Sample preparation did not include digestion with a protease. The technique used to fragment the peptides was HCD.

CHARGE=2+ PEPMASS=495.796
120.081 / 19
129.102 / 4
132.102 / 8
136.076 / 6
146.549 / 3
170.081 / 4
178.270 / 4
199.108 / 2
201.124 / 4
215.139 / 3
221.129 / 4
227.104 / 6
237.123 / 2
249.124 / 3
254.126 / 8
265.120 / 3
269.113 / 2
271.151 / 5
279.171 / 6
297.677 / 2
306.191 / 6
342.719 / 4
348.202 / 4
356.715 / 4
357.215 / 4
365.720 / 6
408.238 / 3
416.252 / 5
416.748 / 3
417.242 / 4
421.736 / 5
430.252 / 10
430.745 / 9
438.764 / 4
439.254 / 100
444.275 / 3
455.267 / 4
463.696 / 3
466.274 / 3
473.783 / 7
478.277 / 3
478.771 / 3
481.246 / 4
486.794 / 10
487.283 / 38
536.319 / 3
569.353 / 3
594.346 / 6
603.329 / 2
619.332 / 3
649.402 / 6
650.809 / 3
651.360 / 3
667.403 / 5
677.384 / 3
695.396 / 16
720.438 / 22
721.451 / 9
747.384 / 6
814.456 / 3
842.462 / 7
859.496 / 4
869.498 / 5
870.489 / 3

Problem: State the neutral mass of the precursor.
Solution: Subtract 1.00728 from the m/z and multiply the result by 2: 989.577 Da.

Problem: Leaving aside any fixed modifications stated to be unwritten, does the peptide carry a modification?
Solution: No modifications to list.

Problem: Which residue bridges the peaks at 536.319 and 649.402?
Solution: That is a gap of 113.083, so it matches leucine or isoleucine (L/I) (residue mass 113.084).

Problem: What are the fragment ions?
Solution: parent-17^2 at 487.28; y6 at 720.44; immonium F at 120.08; b6-17 at 695.40; b7^2 at 430.25; parent-18^2 at 486.79; y1 at 132.10; b2-17 at 254.13; b7-17 at 842.46; b5-17 at 594.35; y2 at 279.17; y5 at 649.40; b5^2 at 306.19; b7-17^2 at 421.74; b2 at 271.15; b6^2 at 356.72; b7 at 859.50; b4 at 455.27; int(TF-28) at 221.13; b6-17^2 at 348.20; y4 at 536.32; int(TF) at 249.12; b5-17^2 at 297.68

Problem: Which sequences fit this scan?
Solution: NRALRTFL
Confidence: 0.99
Other contenders: nothing close

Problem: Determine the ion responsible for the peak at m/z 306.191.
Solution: m/z 306.191 is identified as b5^2, representing the first 5 residues (NRALR), charge 2+.